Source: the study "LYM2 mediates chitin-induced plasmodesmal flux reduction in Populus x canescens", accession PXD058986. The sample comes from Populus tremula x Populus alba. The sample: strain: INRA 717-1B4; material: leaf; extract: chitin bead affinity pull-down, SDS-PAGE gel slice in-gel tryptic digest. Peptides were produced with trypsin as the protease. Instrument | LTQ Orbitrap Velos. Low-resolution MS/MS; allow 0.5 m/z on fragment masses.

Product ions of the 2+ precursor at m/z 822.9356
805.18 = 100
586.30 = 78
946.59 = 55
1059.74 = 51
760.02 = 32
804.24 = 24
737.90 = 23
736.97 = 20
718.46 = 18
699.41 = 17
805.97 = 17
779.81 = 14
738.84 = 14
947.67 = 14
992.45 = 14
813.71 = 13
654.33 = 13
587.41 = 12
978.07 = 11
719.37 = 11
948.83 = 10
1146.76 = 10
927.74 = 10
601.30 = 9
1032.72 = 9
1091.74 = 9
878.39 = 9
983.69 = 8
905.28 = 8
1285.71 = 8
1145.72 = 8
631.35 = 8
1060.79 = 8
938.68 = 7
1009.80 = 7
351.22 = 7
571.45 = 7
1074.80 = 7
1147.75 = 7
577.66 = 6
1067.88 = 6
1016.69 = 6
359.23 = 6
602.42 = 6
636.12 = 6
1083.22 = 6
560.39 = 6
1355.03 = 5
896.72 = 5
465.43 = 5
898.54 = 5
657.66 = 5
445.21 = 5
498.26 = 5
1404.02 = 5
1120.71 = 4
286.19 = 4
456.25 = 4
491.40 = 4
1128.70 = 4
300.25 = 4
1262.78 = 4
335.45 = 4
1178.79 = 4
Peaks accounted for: 586.30 is y5+; 699.41 is y6+; 927.74 is y8+; 1074.80 is y9+; 571.45 is b5+; 718.46 is b6+; 946.59 is b8+; 1059.74 is b9+; 1128.70 is a10+; 587.41 is y5+ iso1; 719.37 is b6+ iso1; 947.67 is b8+ iso1; 1060.79 is b9+ iso1
Assignment: (+57.02)-AILSEFVEIPAENR (confidence 40%)
Neutral mass: 1643.857 Da